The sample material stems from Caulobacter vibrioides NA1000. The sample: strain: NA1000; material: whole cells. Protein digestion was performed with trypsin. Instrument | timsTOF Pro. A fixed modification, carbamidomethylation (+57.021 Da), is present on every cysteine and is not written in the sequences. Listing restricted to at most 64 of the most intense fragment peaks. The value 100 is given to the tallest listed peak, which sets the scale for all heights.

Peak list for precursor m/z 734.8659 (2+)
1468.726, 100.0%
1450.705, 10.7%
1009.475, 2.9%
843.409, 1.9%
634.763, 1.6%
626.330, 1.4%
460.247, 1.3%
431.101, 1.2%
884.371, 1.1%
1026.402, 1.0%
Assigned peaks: y4 = 460.247, b6 = 626.330, y9 = 843.409, b11 = 1009.475, precursor = 1468.726
First choice: QLNGGRPGGGDEGVR, probability 60%
Observed mass: 1467.717 Da